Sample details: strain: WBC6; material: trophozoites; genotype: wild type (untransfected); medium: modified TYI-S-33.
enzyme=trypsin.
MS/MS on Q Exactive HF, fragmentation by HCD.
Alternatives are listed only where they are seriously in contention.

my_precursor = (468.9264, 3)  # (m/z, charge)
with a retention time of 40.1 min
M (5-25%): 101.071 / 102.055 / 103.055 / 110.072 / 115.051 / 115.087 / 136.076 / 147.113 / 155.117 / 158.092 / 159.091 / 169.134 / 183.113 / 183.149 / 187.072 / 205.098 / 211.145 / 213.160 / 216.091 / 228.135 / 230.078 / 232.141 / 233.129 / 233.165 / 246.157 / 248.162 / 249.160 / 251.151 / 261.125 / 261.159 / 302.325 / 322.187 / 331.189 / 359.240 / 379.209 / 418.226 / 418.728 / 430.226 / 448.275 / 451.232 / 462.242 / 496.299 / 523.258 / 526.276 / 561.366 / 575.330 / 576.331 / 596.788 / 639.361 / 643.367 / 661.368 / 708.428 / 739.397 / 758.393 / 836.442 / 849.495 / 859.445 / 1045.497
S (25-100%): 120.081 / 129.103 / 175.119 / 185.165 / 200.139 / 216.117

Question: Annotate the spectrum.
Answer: 175.12 is y1; 232.14 is y2; 379.21 is y3; 526.28 is y4; 639.36 is y5; 849.50 is y7; 115.05 is b2; 230.08 is b3; 158.09 is y1-17; 120.08 is imm F

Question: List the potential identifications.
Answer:
#1 GGDPTKPILFFGR [confident, 99%]

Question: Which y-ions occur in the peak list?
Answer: y1, y2, y3, y4, y5 and y7.

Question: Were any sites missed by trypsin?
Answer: No missed sites.